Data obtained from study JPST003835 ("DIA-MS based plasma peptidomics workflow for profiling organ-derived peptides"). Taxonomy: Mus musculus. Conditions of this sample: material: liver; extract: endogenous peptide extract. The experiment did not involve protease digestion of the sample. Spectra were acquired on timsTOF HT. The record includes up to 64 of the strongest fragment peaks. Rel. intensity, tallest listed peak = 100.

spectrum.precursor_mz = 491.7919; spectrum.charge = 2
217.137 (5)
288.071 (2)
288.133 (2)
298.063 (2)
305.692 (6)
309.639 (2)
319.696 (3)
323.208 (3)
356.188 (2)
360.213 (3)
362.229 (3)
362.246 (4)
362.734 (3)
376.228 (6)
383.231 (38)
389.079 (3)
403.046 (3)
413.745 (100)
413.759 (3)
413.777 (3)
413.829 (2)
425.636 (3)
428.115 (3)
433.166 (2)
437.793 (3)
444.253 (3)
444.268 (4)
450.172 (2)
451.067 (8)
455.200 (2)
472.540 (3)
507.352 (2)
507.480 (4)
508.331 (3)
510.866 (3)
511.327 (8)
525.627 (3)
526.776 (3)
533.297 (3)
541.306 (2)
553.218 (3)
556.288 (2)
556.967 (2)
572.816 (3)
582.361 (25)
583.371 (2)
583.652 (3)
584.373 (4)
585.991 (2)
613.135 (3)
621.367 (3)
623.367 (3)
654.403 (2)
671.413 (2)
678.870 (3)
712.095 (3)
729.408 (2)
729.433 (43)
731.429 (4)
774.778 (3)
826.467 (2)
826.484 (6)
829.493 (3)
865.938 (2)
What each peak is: 323.208 = int KPP, 383.231 = y4, 413.745 = y8²⁺, 511.327 = y5, 582.361 = y6, 729.433 = y7, 826.484 = y8
Rank 1: GVPFAKPPLG
P(correct): 0.99
Next best: none close